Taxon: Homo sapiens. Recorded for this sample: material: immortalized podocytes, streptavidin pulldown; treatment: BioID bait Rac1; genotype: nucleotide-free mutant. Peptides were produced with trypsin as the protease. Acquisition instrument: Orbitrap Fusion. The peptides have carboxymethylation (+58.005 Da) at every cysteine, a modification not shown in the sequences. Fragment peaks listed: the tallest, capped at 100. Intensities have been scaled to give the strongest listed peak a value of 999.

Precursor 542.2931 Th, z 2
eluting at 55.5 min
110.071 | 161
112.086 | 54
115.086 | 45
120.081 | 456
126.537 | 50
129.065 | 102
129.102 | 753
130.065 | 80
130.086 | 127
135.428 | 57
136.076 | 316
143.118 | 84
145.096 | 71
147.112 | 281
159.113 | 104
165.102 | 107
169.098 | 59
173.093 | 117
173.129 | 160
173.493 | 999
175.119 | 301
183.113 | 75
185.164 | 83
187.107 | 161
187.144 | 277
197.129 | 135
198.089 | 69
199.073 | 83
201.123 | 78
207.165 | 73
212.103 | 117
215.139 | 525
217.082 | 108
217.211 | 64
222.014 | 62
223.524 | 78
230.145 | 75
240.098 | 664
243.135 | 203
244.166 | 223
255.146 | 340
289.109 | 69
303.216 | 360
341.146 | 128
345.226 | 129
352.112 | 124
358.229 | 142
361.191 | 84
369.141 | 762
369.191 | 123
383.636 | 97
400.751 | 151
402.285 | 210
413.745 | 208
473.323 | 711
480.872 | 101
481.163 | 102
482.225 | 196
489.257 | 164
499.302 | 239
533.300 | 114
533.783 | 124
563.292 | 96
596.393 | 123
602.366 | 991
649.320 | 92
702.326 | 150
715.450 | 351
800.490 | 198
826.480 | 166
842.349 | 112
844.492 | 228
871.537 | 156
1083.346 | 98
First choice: [Gln->pyro-Glu]-QQELEAVRK
Match confidence: 99%
Precursor error: -0.3 ppm | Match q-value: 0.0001 | Protein match: Switch-associated protein 70 (SWAP70, Q9UH65) | Location: 352-360 | Neutral mass: 1082.572 Da
Interpreted peaks: 147.112 (y1); 303.216 (y2); 402.285 (y3); 473.323 (y4); 602.366 (y5); 715.450 (y6); 358.229 (y6++); 844.492 (y7); 240.098 (b2); 369.141 (b3); 482.225 (b4); 129.102 (y1-H2O); 130.086 (y1-NH3); 826.480 (y7-H2O); 413.745 (y7-H2O++); 352.112 (b3-NH3); 212.103 (a2); 341.146 (a3); 533.783 (prec-NH3++); 112.086 (imm(R-NH3))